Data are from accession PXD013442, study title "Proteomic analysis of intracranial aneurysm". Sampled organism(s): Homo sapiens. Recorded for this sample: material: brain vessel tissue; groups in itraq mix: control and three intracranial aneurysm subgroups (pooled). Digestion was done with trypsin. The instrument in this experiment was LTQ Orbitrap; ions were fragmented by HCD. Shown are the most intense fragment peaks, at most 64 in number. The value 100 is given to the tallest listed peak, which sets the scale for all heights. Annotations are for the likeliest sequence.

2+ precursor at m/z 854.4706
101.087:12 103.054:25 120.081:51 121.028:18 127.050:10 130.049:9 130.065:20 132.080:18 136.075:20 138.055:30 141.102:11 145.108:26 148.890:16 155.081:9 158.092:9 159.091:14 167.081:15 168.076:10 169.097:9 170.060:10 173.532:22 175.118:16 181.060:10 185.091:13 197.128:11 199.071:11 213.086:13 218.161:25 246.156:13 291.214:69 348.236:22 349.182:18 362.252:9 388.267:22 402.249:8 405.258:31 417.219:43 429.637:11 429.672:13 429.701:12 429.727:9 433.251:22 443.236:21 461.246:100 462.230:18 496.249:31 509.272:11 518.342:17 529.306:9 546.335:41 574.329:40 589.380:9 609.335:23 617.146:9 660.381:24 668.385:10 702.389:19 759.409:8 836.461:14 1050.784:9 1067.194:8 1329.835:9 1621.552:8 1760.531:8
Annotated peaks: 120.081 (imm. F) | 145.108 (tag ion) | 158.092 (y1-NH3) | 175.118 (y1) | 218.161 (a1) | 246.156 (b1) | 349.182 (y3) | 433.251 (a3) | 443.236 (b3-H2O) | 461.246 (b3) | 496.249 (y4) | 546.335 (a4) | 574.329 (b4) | 609.335 (y5) | 702.389 (b5) | 759.409 (b6) | 836.461 (y7)
Call: [iTRAQ4plex]-TTNIQGINLLFSSR (confidence 90%)
Precursor mass error: -10.0 ppm
Intensity explained: 39%
Backbone bonds with an ion: 10 of 13
Residues the ladder does not order: T2-N3, N8-L9